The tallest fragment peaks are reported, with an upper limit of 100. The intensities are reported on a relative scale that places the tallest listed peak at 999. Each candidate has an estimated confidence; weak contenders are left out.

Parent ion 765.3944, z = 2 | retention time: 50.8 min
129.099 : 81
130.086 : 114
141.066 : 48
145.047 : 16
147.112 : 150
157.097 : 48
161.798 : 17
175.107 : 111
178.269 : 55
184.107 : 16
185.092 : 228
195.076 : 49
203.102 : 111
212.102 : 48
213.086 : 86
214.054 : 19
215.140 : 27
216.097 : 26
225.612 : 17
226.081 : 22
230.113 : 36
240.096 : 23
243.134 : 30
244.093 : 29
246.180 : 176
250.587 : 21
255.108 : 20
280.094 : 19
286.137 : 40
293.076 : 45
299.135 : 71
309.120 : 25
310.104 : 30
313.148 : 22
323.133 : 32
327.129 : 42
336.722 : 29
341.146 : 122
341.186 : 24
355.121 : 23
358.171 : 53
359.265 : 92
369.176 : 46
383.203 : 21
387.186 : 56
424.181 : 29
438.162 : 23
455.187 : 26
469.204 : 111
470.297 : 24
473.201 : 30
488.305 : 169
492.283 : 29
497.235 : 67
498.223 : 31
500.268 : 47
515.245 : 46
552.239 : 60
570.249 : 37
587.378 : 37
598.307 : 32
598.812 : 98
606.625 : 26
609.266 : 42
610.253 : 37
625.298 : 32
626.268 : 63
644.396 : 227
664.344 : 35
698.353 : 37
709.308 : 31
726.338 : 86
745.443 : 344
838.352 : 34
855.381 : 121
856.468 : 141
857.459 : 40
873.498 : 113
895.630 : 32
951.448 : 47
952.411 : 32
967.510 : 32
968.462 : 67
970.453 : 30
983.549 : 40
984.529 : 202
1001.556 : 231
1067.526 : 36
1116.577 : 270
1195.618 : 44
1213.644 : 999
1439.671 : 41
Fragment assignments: 1213.644 y11+, 745.443 y7+, 1116.577 y10+, 1001.556 y9+, 185.092 b2-H2O+, 644.396 y6+, 984.529 y9-NH3+, 246.180 y2+, 488.305 y4+, 147.112 y1+, 856.468 y8-NH3+, 341.146 int(PDQ), 130.086 y1-NH3+, 873.498 y8+, 203.102 b2+, 469.204 int(PDQQ), 175.107 a2+, 598.812 y11-NH3++, 359.265 y3+, 213.086 int(PD), 299.135 b3-H2O+, 387.186 int(TGVE), 358.171 int(QQT), 157.097 int(GV), 212.102 int(NP), 1195.618 y11-H2O+, 327.129 int(NPD), 983.549 y9-H2O+, 286.137 int(GVE), 570.249 int(PDQQT), 587.378 y5+, 230.113 int(QT), 664.344 y12++, 473.201 int(DQQT), 243.134 int(EI), 492.283 y9-H2O++, 244.093 int(DQ), 215.140 int(EI-CO), 216.097 int(TN), 455.187 int(NPDQ), 470.297 y4-H2O+, 313.148 int(TNP), 184.107 int(NP-CO)
Call: TTNPDQQTGVEIVK 0.99
Modifications: none; Chemical formula: C64H108N18O25; Calculated mass: 1528.7733 Da; Explained intensity: 72%; Protein: Heat shock protein 60 (g.30881, A0A1B6GGG3); Neutral mass: 1528.774 Da; Order not shown by the fragments: none

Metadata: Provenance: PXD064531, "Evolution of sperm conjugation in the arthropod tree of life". Digestion protease: trypsin. Spectra were acquired on Orbitrap Fusion Lumos.